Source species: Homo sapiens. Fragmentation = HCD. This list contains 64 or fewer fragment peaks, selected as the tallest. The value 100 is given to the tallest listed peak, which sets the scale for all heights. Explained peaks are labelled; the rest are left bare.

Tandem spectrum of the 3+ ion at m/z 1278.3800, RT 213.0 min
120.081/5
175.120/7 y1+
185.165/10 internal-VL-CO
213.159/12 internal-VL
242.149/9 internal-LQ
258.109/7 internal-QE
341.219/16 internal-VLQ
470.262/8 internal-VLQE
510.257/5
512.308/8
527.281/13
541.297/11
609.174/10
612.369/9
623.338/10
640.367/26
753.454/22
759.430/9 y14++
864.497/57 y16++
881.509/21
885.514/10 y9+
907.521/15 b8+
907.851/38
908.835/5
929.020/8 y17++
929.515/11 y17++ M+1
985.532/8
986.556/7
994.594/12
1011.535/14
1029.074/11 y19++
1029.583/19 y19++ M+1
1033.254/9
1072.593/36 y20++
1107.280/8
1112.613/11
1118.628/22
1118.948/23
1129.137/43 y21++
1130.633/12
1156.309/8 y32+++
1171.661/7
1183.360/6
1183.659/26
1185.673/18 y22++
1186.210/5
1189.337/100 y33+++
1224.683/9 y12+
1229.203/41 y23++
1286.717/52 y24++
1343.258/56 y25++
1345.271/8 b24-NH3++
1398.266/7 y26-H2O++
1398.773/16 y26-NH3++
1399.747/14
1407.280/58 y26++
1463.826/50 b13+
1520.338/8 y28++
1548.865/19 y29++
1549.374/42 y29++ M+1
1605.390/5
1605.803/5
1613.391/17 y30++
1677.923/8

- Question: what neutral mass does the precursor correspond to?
  In daltons, 3832.118, from (m/z − 1.00728) × 3.

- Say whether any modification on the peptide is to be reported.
  Yes, it carries acetylation on the N-terminus.

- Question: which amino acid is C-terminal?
  Residue: arginine (R).

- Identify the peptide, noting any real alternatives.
  [Acetyl]-PKVLQEGLLQLDSILSSLEPLHRPIESPGGSVLLR
Assignment confidence: 0.90